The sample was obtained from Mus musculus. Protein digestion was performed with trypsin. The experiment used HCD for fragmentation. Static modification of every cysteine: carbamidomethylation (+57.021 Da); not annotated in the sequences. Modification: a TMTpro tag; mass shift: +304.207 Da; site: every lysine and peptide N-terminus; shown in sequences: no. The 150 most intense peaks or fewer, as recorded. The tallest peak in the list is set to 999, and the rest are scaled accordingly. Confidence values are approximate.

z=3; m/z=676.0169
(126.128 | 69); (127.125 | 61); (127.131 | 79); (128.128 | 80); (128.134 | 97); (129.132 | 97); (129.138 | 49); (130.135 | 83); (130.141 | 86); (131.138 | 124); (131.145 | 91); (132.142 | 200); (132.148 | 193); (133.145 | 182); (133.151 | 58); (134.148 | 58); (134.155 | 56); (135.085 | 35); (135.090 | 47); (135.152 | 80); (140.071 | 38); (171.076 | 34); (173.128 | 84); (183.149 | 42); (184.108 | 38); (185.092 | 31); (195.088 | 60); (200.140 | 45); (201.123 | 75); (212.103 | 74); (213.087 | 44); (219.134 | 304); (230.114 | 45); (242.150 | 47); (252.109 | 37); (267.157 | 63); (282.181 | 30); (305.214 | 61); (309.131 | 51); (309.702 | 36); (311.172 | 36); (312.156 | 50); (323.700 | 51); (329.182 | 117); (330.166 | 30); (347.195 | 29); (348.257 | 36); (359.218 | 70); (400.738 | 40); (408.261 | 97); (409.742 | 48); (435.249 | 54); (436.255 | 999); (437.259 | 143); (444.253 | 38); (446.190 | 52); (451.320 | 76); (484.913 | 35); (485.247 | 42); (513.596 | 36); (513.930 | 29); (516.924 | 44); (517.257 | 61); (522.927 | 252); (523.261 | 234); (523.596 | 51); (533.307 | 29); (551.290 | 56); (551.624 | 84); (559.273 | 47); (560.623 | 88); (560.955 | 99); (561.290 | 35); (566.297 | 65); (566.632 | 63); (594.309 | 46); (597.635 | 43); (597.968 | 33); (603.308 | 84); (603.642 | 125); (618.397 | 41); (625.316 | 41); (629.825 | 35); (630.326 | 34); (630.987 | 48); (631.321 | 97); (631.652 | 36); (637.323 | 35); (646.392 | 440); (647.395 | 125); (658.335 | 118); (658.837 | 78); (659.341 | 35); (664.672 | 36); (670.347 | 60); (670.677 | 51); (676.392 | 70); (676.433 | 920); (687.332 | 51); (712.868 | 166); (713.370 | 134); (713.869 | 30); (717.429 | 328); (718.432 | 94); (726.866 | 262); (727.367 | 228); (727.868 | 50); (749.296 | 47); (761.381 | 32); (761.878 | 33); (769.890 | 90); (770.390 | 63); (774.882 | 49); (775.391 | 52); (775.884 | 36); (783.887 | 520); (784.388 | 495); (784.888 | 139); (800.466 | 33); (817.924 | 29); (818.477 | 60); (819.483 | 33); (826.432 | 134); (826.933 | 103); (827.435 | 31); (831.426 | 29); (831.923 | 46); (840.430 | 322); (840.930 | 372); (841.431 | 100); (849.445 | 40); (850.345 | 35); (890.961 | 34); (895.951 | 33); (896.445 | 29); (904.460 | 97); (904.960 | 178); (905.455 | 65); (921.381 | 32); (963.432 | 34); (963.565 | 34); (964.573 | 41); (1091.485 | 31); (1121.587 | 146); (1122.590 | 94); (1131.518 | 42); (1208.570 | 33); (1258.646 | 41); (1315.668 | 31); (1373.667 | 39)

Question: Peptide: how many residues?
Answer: 16 residues in total.

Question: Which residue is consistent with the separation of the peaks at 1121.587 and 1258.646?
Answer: Delta = 137.059; match: histidine (H) (residue mass 137.059).

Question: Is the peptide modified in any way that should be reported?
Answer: No modification to report.

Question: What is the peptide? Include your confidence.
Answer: MPLATSTDHGHNLQTV (0.99)

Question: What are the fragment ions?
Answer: 219.13 -> y2 | 347.20 -> y3 | 1208.57 -> y11 | 436.26 -> b1 | 533.31 -> b2 | 646.39 -> b3 | 717.43 -> b4 | 818.48 -> b5 | 1121.59 -> b8 | 1258.65 -> b9 | 629.83 -> b9 2+ | 1315.67 -> b10 | 658.34 -> b10 2+ | 726.87 -> b11 2+ | 783.89 -> b12 2+ | 840.43 -> b13 2+ | 904.46 -> b14 2+ | 201.12 -> y2-H2O | 329.18 -> y3-H2O | 330.17 -> y3-NH3 | 800.47 -> b5-H2O | 774.88 -> b12-H2O 2+ | 831.43 -> b13-H2O 2+ | 831.92 -> b13-NH3 2+ | 895.95 -> b14-NH3 2+ | 408.26 -> a1 | 618.40 -> a3 | 670.35 -> p-NH3 3+ | 195.09 -> internal HG | 212.10 -> internal QT-H2O | 230.11 -> internal QT | 242.15 -> internal LQ | 252.11 -> internal HN | 282.18 -> internal PLA | 309.13 -> internal GHN | 446.19 -> internal HGHN | 305.21 -> whole tag | 126.13 -> reporter | 127.13 -> reporter | 127.13 -> reporter | 128.13 -> reporter | 128.13 -> reporter | 129.13 -> reporter | 129.14 -> reporter | 130.14 -> reporter | 130.14 -> reporter | 131.14 -> reporter | 131.15 -> reporter | 132.14 -> reporter | 132.15 -> reporter | 133.15 -> reporter | 133.15 -> reporter | 134.15 -> reporter | 134.16 -> reporter | 135.15 -> reporter | 437.26 -> b1 iso1 | 630.33 -> b9 2+ iso1 | 647.40 -> b3 iso1 | 658.84 -> b10 2+ iso1 | 659.34 -> b10 2+ iso2 | 670.68 -> p-NH3 3+ iso1 | 718.43 -> b4 iso1 | 727.37 -> b11 2+ iso1 | 727.87 -> b11 2+ iso2 | 784.39 -> b12 2+ iso1 | 784.89 -> b12 2+ iso2 | 819.48 -> b5 iso1 | 840.93 -> b13 2+ iso1 | 841.43 -> b13 2+ iso2 | 896.45 -> b14-NH3 2+ iso1 | 904.96 -> b14 2+ iso1 | 905.46 -> b14 2+ iso2 | 1122.59 -> b8 iso1